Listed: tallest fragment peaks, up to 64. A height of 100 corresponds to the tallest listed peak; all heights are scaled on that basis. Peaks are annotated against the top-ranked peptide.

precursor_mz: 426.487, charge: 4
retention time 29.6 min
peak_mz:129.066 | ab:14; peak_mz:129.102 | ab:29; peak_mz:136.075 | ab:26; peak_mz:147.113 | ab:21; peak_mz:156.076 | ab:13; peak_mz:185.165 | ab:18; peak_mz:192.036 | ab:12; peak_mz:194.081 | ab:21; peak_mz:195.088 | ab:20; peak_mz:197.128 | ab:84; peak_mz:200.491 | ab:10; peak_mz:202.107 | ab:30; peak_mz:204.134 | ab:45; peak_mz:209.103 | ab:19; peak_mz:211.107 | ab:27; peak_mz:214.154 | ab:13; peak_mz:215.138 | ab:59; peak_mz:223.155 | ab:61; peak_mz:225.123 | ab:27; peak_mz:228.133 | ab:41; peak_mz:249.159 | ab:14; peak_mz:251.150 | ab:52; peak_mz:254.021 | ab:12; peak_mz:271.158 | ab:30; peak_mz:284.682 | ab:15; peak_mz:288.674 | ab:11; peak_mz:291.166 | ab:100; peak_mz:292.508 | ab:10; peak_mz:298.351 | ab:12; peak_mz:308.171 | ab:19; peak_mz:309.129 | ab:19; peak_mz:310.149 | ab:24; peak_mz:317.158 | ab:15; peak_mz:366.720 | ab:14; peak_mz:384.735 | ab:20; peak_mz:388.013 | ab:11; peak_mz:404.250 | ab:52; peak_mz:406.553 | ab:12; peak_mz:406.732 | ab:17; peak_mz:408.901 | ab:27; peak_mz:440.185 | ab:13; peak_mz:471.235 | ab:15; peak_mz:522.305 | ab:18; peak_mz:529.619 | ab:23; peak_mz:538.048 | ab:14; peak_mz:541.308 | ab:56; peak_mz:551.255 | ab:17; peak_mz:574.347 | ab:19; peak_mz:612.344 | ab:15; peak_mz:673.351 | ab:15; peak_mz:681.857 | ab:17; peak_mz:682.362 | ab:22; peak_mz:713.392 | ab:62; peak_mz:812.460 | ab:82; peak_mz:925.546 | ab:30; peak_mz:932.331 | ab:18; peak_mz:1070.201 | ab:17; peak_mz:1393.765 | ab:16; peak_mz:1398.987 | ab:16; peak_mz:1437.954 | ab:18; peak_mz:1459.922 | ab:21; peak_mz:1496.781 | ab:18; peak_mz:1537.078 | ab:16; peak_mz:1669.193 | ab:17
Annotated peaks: 291.17 -> y3, 812.46 -> y8, 713.39 -> y7, 541.31 -> y5, 404.25 -> y4, 204.13 -> y2, 228.13 -> b2, 271.16 -> y5 2+, 925.55 -> y9, 129.10 -> y1-H2O, 211.11 -> b2-NH3, 310.15 -> TAH internal, 682.36 -> y13 2+ 13C, 147.11 -> y1, 308.17 -> GHI internal, 309.13 -> NGH internal, 681.86 -> y13 2+, 406.73 -> y8 2+, 612.34 -> y6, 673.35 -> y13-NH3 2+
First choice: VQLENGHIVTAHISGK (0.99)
Theoretical neutral mass: 1701.9162 Da; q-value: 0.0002; Protein match: Translation initiation factor IF-1 (infA, A0A2K8U3M8); Precursor neutral mass: 1701.919 Da

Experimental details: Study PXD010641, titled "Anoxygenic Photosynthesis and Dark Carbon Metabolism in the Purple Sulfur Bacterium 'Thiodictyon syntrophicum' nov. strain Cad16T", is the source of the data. Species of origin: Candidatus Thiodictyon syntrophicum str. Cad16. Cell pellets lysed in sodium deoxycholate, sonicated, digested with iST kit; nanoLC C18 column, Q Exactive DDA, label-free quantification with MaxQuant. Experimental condition: strain: Cad16T; genome: GCA_002813775.1; material: cells from in situ dialysis bag culture; medium: autotrophic Pfennig's medium II; setting: Lake Cadagno chemocline, in situ. Protein digestion was performed with trypsin. Measured on Q Exactive (HCD).